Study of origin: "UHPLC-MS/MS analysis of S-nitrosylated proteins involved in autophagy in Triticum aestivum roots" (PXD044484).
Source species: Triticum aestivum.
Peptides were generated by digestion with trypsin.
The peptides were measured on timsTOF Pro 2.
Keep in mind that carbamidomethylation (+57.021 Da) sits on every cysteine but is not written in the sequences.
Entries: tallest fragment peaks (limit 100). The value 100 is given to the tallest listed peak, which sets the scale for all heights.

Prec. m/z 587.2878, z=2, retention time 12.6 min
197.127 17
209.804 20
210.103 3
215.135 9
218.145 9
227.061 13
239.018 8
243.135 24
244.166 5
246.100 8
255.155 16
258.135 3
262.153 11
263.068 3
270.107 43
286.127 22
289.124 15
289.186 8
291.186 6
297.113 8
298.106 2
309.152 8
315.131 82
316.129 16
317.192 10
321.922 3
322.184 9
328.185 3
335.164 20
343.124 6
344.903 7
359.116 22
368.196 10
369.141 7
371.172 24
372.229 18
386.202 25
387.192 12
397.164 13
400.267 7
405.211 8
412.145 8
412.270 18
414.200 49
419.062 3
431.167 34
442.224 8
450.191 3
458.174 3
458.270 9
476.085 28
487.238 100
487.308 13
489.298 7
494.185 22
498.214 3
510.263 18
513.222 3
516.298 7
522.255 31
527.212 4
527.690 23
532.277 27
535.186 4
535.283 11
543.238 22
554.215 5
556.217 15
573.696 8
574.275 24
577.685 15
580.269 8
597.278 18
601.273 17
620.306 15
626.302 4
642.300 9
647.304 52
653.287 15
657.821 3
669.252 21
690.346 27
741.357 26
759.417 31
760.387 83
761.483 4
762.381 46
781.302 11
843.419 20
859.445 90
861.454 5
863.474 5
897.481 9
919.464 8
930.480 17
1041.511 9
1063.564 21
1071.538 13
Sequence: DQAVIDENAAK
Reliability: very strong
Molecular formula: C48H80N14O20; Calculated mass: 1172.5673 Da; Precursor mass error: -5.3 ppm; Cleavages seen: 6 of 10; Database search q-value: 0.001; Protein: glutathione transferase (CFC21_005789, A0A9R1DAC1); Organism: Triticum aestivum; Observed mass: 1172.561 Da; Stretches of unproven order: D1-Q2, E7-N8, A9-K11
Peaks accounted for: {"289.19": "y3", "532.28": "y5", "647.30": "y6", "760.39": "y7", "859.45": "y8", "930.48": "y9", "315.13": "b3", "414.20": "b4", "642.30": "b6", "386.20": "y4-NH3", "1041.51": "y10-NH3", "298.11": "b3-NH3", "397.16": "b4-NH3", "510.26": "b5-NH3", "328.19": "internal-VID"}